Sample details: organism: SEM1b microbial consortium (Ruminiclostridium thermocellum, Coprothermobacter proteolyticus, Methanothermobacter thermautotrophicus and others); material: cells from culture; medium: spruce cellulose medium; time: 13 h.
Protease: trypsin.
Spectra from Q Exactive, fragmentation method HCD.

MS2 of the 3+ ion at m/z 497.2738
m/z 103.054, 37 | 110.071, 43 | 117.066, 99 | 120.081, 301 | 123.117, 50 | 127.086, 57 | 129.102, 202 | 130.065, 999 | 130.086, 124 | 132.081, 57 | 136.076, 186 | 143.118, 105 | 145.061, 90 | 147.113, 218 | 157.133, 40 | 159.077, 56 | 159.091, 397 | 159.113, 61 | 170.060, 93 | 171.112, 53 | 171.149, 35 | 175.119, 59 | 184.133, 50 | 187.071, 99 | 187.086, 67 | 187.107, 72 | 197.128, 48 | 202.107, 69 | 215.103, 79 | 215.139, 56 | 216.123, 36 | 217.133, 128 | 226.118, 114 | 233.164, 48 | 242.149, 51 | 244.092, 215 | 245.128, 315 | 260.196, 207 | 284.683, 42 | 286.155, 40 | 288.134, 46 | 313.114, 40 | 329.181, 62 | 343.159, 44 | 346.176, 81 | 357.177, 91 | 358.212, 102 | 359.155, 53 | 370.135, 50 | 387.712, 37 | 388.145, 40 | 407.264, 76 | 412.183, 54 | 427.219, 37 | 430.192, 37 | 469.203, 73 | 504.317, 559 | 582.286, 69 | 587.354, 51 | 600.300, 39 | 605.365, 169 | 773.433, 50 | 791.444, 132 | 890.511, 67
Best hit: GSVDAGIVWTPFIK - 0.99
Monoisotopic mass: 1488.7977 Da
Mass error: +1.3 ppm
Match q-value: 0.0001
Protein match: Extracellular solute-binding protein family 3 (Cthe_2789, A3DJ59)
Location: 198-211
Precursor neutral mass: 1488.800 Da
Labelled peaks:
m/z 103.054, 37 (?) | 110.071, 43 (?) | 117.066, 99 (a2) | 120.081, 301 (immonium F) | 123.117, 50 (?) | 127.086, 57 (?) | 129.102, 202 (y1-H2O) | 130.065, 999 (?) | 130.086, 124 (y1-NH3) | 132.081, 57 (?) | 136.076, 186 (?) | 143.118, 105 (int(GI-CO)) | 145.061, 90 (b2) | 147.113, 218 (y1) | 157.133, 40 (?) | 159.077, 56 (int(DA-CO)) | 159.091, 397 (immonium W) | 159.113, 61 (int(SV-CO)) | 170.060, 93 (?) | 171.112, 53 (int(GI)) | 171.149, 35 (?) | 175.119, 59 (?) | 184.133, 50 (?) | 187.071, 99 (int(DA)) | 187.086, 67 (?) | 187.107, 72 (int(SV)) | 197.128, 48 (?) | 202.107, 69 (?) | 215.103, 79 (int(VD)) | 215.139, 56 (?) | 216.123, 36 (?) | 217.133, 128 (int(PF-CO)) | 226.118, 114 (b3-H2O) | 233.164, 48 (?) | 242.149, 51 (int(AGI)) | 244.092, 215 (int(DAG)) | 245.128, 315 (int(PF)) | 260.196, 207 (y2) | 284.683, 42 (?) | 286.155, 40 (int(VW)) | 288.134, 46 (int(WT)) | 313.114, 40 (?) | 329.181, 62 (?) | 343.159, 44 (int(VDAG)) | 346.176, 81 (int(TPF)) | 357.177, 91 (int(DAGI)) | 358.212, 102 (int(PFI)) | 359.155, 53 (b4) | 370.135, 50 (?) | 387.712, 37 (y6-NH3^2) | 388.145, 40 (?) | 407.264, 76 (y3) | 412.183, 54 (b5-H2O) | 427.219, 37 (?) | 430.192, 37 (b5) | 469.203, 73 (b6-H2O) | 504.317, 559 (y4) | 582.286, 69 (b7-H2O) | 587.354, 51 (y5-H2O) | 600.300, 39 (b7) | 605.365, 169 (y5) | 773.433, 50 (y6-H2O) | 791.444, 132 (y6) | 890.511, 67 (y7)